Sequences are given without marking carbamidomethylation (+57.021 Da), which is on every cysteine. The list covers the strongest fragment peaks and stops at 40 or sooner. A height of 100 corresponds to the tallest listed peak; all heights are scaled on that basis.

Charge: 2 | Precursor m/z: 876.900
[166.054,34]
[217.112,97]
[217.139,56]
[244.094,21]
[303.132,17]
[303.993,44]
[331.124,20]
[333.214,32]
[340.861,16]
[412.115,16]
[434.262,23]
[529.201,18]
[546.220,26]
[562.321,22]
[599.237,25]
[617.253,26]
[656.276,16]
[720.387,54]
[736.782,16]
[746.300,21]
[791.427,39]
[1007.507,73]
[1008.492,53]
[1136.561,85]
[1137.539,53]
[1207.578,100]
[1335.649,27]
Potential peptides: {"AGDSSQAEESAGTQTSVK": "99%"}
Modified residues: none
Chemical formula: C68H113N21O33
Calculated monoisotopic mass: 1751.7810 Da
Cleavages seen: 11 of 17
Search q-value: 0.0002
Protein: Synemin (SYNM, E1BIS6)
Position in protein: 1300-1317
Organism: Bos taurus
Fragment ions:
[166.054,34] "?"
[217.112,97] "?"
[217.139,56] "?"
[244.094,21] "b(3)"
[303.132,17] "a(4)"
[303.993,44] "?"
[331.124,20] "b(4)"
[333.214,32] "y(3)"
[340.861,16] "?"
[412.115,16] "?"
[434.262,23] "y(4)"
[529.201,18] "?"
[546.220,26] "b(6)"
[562.321,22] "y(5)"
[599.237,25] "b(7)-18"
[617.253,26] "b(7)"
[656.276,16] "?"
[720.387,54] "y(7)"
[736.782,16] "?"
[746.300,21] "b(8)"
[791.427,39] "y(8)"
[1007.507,73] "y(10)"
[1008.492,53] "?"
[1136.561,85] "y(11)"
[1137.539,53] "?"
[1207.578,100] "y(12)"
[1335.649,27] "y(13)"

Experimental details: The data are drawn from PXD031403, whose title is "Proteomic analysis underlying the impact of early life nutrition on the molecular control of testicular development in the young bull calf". Derived from Bos taurus. Digestion protease: trypsin. Instrument and fragmentation method: Q Exactive, HCD.